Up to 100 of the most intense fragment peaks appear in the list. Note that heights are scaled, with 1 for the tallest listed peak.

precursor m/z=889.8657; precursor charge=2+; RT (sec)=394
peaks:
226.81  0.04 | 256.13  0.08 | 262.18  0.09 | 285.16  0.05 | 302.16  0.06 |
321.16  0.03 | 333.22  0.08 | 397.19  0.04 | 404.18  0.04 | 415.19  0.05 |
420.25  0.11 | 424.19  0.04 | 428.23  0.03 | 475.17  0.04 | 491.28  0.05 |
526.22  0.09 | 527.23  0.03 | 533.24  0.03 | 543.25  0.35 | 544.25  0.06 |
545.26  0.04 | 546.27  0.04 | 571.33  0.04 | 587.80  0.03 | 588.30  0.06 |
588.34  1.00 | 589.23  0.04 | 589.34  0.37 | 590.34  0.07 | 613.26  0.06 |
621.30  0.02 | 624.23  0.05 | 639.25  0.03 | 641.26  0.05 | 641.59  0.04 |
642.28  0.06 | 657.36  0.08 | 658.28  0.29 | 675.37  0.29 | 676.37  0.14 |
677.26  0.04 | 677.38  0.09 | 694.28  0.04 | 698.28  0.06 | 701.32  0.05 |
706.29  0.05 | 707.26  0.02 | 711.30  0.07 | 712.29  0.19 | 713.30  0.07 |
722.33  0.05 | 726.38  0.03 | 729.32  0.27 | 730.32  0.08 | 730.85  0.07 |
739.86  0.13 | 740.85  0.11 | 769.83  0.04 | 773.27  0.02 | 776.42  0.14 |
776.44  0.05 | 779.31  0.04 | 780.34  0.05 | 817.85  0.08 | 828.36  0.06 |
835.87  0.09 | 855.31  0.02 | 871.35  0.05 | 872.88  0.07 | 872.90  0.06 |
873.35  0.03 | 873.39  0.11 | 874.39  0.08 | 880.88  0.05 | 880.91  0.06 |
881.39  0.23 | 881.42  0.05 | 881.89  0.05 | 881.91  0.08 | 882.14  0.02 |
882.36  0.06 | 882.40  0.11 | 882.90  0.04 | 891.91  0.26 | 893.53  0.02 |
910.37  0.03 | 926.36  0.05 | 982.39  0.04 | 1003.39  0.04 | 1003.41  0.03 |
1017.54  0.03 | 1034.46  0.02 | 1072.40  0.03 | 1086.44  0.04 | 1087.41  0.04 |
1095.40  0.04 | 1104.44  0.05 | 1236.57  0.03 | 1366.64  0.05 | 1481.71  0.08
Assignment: GNENQDAC[+57.0215]NTSPASADK
Match confidence: very high, 99%
Mods: carbamidomethylation on C8; Precursor mass error: -0.3 ppm; Intensity explained: 52%; Bonds covered: 12 of 16; Protein's organism: Saccharomyces cerevisiae; Specificity: one end was not made by the enzyme; Order not fixed by the main ion series: G1-E3, C8-N9, D16-K17
Peak annotations:
| m/z | ion |
|---|---|
| 588.34 | y6 |
| 543.25 | b5 |
| 658.28 | b6 |
| 675.37 | y7 |
| 729.32 | b7 |
| 712.29 | b7-17 |
| 676.37 | y7 13C |
| 776.42 | y8 |
| 739.86 | y14^2+ |
| 420.25 | y4 |
| 873.39 | y9-17 |
| 262.18 | y2 |
| 526.22 | b5-17 |
| 730.32 | b7 13C |
| 333.22 | y3 |
| 657.36 | y7-18 |
| 711.30 | b7-18 |
| 713.30 | b7-17 13C |
| 544.25 | b5 13C |
| 701.32 | a7 |
| 641.26 | b6-17 |
| 415.19 | b4 |
| 871.35 | b8-18 |
| 1104.44 | b10 |
| 491.28 | y5 |
| 589.23 | y6 13C |
| 571.33 | y6-17 |
| 1087.41 | b10-17 |
| 1003.39 | b9 |
| 1086.44 | b10-18 |
| 397.19 | b4-18 |
| 527.23 | b5-17 13C |
| 1236.57 | y12 |

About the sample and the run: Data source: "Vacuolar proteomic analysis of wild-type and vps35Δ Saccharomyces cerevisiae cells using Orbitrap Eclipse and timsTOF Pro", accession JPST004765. Sampled organism(s): Saccharomyces cerevisiae. Experimental condition: strain: BY4741; material: isolated vacuoles; genotype: wild type; time: stationary phase. Digestion enzyme: trypsin. Fragments were measured at unit resolution, so match them within 0.5 m/z.